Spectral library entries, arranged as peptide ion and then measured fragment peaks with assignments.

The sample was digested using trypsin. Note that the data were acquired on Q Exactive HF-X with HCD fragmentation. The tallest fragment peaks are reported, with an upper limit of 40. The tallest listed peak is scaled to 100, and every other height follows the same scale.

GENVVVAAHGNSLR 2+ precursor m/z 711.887
102.720/4%, 159.079/3% a2, 175.121/9% y1, 186.126/12% int. NV-28, 187.074/15% b2
214.122/8% int. NV, 273.123/4% a3, 301.119/60% b3, 313.192/8% int. NVV, 342.187/4%
355.166/8%, 372.193/40% a4, 400.188/59% b4, 413.225/6% y8^2, 454.238/15%
462.761/17% y9^2, 471.268/10%, 482.231/12% b5-17, 499.258/26% b5, 512.296/18% y10^2
546.307/26% y5, 553.310/4%, 561.830/7% y11^2, 570.300/5%, 581.301/4% b6-17
598.328/8% b6, 618.852/12% y12^2, 669.366/5% b7, 683.368/38% y6, 694.368/3%
702.881/5% precursor-18^2, 703.375/9% precursor-17^2, 740.404/4% b8, 754.406/42% y7, 825.444/81% y8
877.465/4% b9, 924.513/100% y9, 934.492/4% b10, 1023.583/66% y10, 1122.651/7% y11
Probability correct: 0.99

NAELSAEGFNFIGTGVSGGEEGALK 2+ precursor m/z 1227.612
147.115/7% y1, 158.094/5% a2, 186.090/42% b2, 260.201/9% y2, 315.134/45% b3
383.198/5%, 388.261/16% y4, 428.220/20% b4, 455.195/14%, 497.242/6% b5-18
515.254/11% b5, 517.306/12% y5, 568.282/11% b6-18, 569.270/6% b6-17, 586.292/7% b6
698.310/6% b7-17, 703.373/7% y7, 715.337/9% b7, 760.395/20% y8, 772.354/6% b8
847.428/39% y9, 897.519/5%, 902.402/6% b9-17, 919.429/8% b9, 946.497/7% y10
1003.520/30% y11, 1033.475/5% b10, 1104.569/14% y12, 1143.586/9% y13-18, 1161.591/100% y13
1163.534/7%, 1180.542/14% b11, 1274.678/32% y14, 1276.614/5% b12-17, 1293.636/5% b12
1421.749/17% y15, 1535.789/20% y16, 1682.869/6% y17, 1739.890/19% y18, 1868.938/7% y19
Probability correct: 0.99

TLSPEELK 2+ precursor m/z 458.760
101.073/8%, 129.104/11% y1-18, 130.088/5% y1-17, 136.077/5%, 143.120/6%
147.115/11% y1, 158.095/3%, 175.121/32%, 183.079/3%, 185.131/8%
187.147/100% a2, 200.106/7%, 201.126/3% int. LS, 215.142/24% b2, 227.106/4% int. PE
257.164/16%, 260.200/9% y2, 284.199/3%, 308.175/6% y5^2, 328.202/6%
332.196/4%, 356.150/6% int. PEE, 371.234/6% y3-18, 389.243/5% y3, 440.304/3%
441.293/10%, 443.183/9% int. SPEE, 469.236/3% int. PEEL, 518.289/4% y4, 528.271/3% b5
532.316/9%, 556.268/6%, 561.333/6%, 615.344/17% y5, 617.377/3%
631.385/11%, 660.401/3%, 684.368/4% y6-18, 702.376/47% y6, 716.452/5%
Probability correct: 0.99